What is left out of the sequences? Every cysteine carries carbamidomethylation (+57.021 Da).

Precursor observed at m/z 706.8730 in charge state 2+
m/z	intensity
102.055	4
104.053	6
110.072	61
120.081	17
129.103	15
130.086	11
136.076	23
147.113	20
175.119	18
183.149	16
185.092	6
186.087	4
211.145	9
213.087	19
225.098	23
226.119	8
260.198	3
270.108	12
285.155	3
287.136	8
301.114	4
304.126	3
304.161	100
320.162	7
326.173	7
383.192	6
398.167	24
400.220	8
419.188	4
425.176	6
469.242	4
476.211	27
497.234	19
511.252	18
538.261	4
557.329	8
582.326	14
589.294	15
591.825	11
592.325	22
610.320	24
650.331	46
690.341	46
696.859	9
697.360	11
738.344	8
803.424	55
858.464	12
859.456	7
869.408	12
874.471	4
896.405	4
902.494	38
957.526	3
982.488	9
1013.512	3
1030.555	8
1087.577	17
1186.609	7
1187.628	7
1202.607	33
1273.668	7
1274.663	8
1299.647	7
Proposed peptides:
  LPDGQVITIGN(+0.98)ER: 99%
Modified residues: deamidation on N11
Backbone bonds with an ion: 12 of 12
Measured neutral mass: 1411.731 Da
Residues whose order the peaks leave open: none
Explained peaks: 175.119 y1+; 304.161 y2+; 419.188 y3+; 476.211 y4+; 589.294 y5+; 690.341 y6+; 803.424 y7+; 902.494 y8+; 1030.555 y9+; 1087.577 y10+; 1202.607 y11+; 1299.647 y12+; 650.331 y12++; 211.145 b2+; 326.173 b3+; 383.192 b4+; 511.252 b5+; 610.320 b6+; 287.136 y2-NH3+; 183.149 a2+; 582.326 a6+; 185.092 int PD-CO; 186.087 int GQ; 213.087 int PD; 270.108 int PDG; 285.155 int GQV; 301.114 int DGQ; 398.167 int PDGQ; 497.234 int PDGQV; 102.055 imm E

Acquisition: Material from Homo sapiens was analysed. Conditions of this sample: run type: fraction series; strain: Hep3B; material: cells; health: hepatocellular carcinoma; method: Q Exactive, data-dependent LC-MS/MS; fraction: fraction 24. The experiment used HCD for fragmentation.